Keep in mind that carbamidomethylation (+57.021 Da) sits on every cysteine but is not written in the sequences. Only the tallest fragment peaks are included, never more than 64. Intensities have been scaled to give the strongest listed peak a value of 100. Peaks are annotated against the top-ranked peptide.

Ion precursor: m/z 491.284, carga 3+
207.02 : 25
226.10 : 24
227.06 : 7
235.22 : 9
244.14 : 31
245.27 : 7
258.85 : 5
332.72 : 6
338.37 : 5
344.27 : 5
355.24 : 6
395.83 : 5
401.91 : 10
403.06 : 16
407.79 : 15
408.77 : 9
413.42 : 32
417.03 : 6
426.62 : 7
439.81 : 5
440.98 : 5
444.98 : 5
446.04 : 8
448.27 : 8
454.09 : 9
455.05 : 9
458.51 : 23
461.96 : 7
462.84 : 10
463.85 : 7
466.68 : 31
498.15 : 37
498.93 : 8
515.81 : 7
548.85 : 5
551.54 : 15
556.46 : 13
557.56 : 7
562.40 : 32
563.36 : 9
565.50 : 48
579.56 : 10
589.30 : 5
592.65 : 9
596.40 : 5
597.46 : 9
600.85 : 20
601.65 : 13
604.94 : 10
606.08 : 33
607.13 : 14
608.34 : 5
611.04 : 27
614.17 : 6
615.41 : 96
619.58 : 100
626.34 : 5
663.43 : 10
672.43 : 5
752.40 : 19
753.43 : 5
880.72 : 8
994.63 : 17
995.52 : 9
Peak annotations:
244.14	y2+
462.84	y8++
498.15	y9++
562.40	y10++
619.58	y11++
413.42	y11+++
235.22	b2+
515.81	b9++
565.50	b10++
663.43	b12++
226.10	y2-H2O+
556.46	b10-H2O++
606.08	b11-H2O++
207.02	a2+
Top candidate: AYNKARPQTVVPK, 0.99
PTMs: none; Chemical formula: C66H110N20O18; Bond coverage: 8 of 12; Protein: Probable pyruvate decarboxylase Pdc101 (pdc101, Q92345); Location: 351-363

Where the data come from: Taxonomy: Schizosaccharomyces pombe OY26. Experimental condition: strain: oy26; material: whole cell lysate; extract: in-gel digest with GluC. Peptides were produced with Glu-C as the protease. Fragment spectra were generated by CID and measured on LTQ Orbitrap Elite. Low-resolution MS/MS; allow 0.5 m/z on fragment masses.